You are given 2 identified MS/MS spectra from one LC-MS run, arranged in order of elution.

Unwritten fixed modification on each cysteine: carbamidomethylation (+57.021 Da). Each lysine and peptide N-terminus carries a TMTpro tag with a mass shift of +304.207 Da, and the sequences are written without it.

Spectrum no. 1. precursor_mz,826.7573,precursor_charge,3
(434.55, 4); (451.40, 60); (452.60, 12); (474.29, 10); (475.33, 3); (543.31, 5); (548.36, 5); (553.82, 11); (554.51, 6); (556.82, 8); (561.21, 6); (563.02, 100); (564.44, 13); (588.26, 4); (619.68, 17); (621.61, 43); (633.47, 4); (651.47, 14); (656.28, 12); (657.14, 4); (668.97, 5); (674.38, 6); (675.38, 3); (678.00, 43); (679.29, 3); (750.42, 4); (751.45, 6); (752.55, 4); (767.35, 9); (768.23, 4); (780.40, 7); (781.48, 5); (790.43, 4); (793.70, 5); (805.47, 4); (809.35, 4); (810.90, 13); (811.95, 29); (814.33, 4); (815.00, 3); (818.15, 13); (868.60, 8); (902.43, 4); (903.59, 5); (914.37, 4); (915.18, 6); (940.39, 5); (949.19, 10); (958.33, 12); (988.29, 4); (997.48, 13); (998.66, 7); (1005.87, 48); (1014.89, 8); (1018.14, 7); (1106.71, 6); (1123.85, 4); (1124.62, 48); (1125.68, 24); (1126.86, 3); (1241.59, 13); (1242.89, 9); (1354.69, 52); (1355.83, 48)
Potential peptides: {"YADLTEDQ(+0.98)LPSCESLK": "98%"}
Chemical formula: C95[13C]14H174N20[15N]4O38S; Species: Homo sapiens; Residues whose order the peaks leave open: A2-L4, E6-Q8, P10-C12
Ion assignments:
451.40: y(1)
564.44: y(2)
651.47: y(3)
780.40: y(4)
1124.62: y(7)
563.02: y(7)++
619.68: y(8)++
1005.87: y(15)++
767.35: b(4)
868.60: b(5)
1241.59: b(8)
621.61: b(8)++
1354.69: b(9)
678.00: b(9)++
958.33: b(14)++
633.47: y(3)-H2O
668.97: b(9)-H2O++
949.19: b(14)-H2O++
768.23: b(4) iso1
1125.68: y(7) iso1
1355.83: b(9) iso1

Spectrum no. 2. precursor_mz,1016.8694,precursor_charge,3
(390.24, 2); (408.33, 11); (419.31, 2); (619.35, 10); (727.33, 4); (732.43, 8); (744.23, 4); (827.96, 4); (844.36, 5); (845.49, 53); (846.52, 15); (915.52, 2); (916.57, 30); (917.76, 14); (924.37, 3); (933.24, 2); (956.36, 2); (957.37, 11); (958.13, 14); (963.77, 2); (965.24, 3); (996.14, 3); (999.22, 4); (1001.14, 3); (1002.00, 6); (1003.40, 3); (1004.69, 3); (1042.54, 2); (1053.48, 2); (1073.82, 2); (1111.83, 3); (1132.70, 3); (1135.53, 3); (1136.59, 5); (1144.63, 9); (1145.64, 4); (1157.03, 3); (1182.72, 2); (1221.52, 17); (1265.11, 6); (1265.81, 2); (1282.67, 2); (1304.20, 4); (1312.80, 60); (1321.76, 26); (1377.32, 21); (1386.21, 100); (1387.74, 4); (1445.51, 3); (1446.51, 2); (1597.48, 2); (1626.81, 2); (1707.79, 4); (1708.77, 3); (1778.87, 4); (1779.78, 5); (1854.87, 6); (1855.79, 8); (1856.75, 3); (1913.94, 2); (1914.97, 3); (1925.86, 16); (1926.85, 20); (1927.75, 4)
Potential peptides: {"NSLLIAPMPTASTAQILGNNESIEPY": "90%"}
Chemical formula: C128[13C]7H219N31[15N]2O44S; Species: Homo sapiens; Residues whose order the peaks leave open: S2-L3, P7-M8, P9-I16, L17-G18, N19-E21, S22-I23, P25-Y26
Ion assignments:
408.33: y(3)
1135.53: y(10)
419.31: b(1)
619.35: b(3)
732.43: b(4)
845.49: b(5)
916.57: b(6)
1144.63: b(8)
1913.94: b(16)
957.37: b(16)++
1042.54: b(18)++
1221.52: b(21)++
1386.21: b(24)++
390.24: y(3)-H2O
827.96: b(14)-H2O++
846.52: b(5) iso1
917.76: b(6) iso1
1145.64: b(8) iso1
1914.97: b(16) iso1

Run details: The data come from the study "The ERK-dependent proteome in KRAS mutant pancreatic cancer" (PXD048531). Sampled organism(s): Homo sapiens. The sample: material: cultured cells; health: pancreatic ductal adenocarcinoma (KRAS mutant); extract: total peptides (global proteome); multiplexed conditions: SCH772984 1 uM vs vehicle (DMSO), 1 h and 24 h; fraction: 8. Proteins were digested with trypsin. Note that the data were acquired on Orbitrap Fusion Lumos with CID fragmentation. Fragment tolerance: 0.5 m/z.